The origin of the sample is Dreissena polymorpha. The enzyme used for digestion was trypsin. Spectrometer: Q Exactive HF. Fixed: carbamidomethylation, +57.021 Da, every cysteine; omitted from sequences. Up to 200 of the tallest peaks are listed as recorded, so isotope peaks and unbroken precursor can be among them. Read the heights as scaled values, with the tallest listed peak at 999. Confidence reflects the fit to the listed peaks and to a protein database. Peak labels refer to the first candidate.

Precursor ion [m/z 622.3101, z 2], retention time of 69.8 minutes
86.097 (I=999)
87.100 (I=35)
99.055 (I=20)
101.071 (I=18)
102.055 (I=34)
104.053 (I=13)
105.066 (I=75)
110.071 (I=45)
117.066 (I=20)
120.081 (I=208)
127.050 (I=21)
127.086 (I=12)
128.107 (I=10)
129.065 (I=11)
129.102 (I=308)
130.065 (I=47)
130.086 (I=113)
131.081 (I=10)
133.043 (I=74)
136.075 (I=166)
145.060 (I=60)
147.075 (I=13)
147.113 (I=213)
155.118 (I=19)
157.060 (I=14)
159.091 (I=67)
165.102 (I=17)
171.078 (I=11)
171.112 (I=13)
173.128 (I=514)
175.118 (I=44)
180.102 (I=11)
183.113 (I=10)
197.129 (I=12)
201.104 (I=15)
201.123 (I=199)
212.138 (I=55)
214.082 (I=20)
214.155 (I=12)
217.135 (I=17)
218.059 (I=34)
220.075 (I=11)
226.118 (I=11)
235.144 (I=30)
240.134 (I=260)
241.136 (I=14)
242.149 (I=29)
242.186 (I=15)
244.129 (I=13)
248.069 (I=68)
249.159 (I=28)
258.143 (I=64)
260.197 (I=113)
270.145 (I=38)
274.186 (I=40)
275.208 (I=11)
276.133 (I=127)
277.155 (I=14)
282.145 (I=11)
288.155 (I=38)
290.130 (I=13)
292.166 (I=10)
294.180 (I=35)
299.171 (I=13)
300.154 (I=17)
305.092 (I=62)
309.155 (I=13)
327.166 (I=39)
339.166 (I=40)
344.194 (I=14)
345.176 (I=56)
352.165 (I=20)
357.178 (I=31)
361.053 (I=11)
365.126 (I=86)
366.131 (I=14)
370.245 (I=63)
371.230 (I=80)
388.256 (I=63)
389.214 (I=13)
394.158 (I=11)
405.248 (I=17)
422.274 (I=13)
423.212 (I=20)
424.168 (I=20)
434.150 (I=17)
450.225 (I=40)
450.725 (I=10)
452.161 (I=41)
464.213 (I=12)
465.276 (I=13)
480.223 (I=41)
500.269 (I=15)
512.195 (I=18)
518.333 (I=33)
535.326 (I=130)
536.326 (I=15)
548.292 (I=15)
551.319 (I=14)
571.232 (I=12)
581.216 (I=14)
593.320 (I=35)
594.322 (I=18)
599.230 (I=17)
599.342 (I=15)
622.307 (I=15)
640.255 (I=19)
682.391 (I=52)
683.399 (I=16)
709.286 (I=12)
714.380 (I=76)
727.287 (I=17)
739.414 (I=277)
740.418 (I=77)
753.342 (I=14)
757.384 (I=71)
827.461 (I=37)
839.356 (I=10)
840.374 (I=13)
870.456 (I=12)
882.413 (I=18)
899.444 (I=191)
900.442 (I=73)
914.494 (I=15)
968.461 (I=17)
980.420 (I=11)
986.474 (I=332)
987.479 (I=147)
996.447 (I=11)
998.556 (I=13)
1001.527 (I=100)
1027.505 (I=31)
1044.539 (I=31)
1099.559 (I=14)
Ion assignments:
147.113	y1
260.197	y2
388.256	y3
535.326	y4
682.391	y5
739.414	y6
899.444	y7
450.225	y7^2
986.474	y8
1099.559	y9
145.060	b2
258.143	b3
345.176	b4
129.102	y1-18
130.086	y1-17
242.186	y2-18
370.245	y3-18
371.230	y3-17
882.413	y7-17
968.461	y8-18
127.050	b2-18
240.134	b3-18
327.166	b4-18
117.066	a2
622.307	prec^2
173.128	SL-28 internal
183.113	SL-18 internal
201.123	SL internal
214.155	QI-28 internal
218.059	CG internal
220.075	SC-28 internal
242.149	QI internal
248.069	SC internal
270.145	SLS-18 internal
276.133	FQ internal
288.155	SLS internal
305.092	SCG internal
352.165	GFF internal
365.126	CGF internal
452.161	SCGF internal
480.223	GFFQ internal
512.195	CGFF internal
86.097	L/I immonium
101.071	Q immonium
120.081	F immonium
133.043	C(cam) immonium
87.100	L/I immonium 13C
241.136	b3-18 13C
366.131	CGF internal 13C
450.725	y7^2 13C
536.326	y4 13C
683.399	y5 13C
740.418	y6 13C
900.442	y7 13C
987.479	y8 13C
Top candidate: GSLSCGFFQIK (prob. 99%)
Elemental formula: C56H86N14O16S | Matched intensity: 74% | Source protein: lysozyme (DPMN_110261, A0A9D4KBR2) | Species: Dreissena polymorpha | Order taken from the database: G1-S2